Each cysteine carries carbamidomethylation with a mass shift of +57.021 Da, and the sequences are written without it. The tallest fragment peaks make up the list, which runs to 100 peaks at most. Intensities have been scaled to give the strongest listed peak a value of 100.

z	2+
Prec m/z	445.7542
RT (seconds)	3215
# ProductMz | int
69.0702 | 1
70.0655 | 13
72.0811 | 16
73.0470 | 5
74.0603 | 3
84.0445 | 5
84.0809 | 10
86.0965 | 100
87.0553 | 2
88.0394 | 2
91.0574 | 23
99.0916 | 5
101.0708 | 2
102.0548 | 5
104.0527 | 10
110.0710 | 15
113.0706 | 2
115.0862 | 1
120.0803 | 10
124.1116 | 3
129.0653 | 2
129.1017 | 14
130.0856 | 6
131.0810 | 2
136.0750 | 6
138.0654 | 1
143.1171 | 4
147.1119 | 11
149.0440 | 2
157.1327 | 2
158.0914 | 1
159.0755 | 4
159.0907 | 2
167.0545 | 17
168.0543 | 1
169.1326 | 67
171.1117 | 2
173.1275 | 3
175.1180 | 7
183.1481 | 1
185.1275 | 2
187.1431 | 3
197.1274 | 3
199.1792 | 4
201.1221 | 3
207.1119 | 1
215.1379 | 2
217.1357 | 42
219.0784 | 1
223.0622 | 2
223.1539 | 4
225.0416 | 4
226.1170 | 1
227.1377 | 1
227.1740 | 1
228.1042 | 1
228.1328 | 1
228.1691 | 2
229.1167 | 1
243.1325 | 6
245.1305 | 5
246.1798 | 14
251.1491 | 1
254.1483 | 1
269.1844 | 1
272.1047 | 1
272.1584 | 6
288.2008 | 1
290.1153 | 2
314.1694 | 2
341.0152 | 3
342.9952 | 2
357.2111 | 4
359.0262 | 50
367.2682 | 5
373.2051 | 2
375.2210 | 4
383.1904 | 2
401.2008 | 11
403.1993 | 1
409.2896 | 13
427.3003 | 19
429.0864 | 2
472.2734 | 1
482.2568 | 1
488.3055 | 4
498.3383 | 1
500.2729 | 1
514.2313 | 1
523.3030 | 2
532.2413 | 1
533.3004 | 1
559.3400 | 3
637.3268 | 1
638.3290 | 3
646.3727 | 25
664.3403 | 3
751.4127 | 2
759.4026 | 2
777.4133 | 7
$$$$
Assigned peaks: y1 at 147.1119 | y2 at 246.1798 | y3 at 375.2210 | y4 at 488.3055 | y5 at 559.3400 | y6 at 646.3727 | y7 at 777.4133 | b2 at 245.1305 | b4 at 403.1993 | y1-H2O at 129.1017 | y1-NH3 at 130.0856 | y2-H2O at 228.1691 | y3-H2O at 357.2111 | y7-H2O at 759.4026 | a2 at 217.1357 | int. SAL-H2O at 254.1483 | int. MSA-H2O at 272.1047 | int. SAL at 272.1584 | int. MSA at 290.1153 | int. ALE at 314.1694 | int. SALE at 401.2008 | imm. V at 72.0811 | imm. E-H2O at 84.0445 | imm. K-NH3 at 84.0809 | imm. L/I at 86.0965 | imm. E at 102.0548 | imm. M at 104.0527
Possible sequences:
1) LMSALEVK (99%)
Share of listed intensity explained: 46% | Bonds covered: 7 of 7 | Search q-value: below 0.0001 | Protein's organism: Sparus aurata | Measured neutral mass: 889.494 Da

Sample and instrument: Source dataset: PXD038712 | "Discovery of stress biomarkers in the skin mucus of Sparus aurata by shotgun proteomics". Species: Sparus aurata. The sample: material: skin mucus; treatment: hypoxia. Proteins were proteolysed with trypsin. Instrument used: Q Exactive.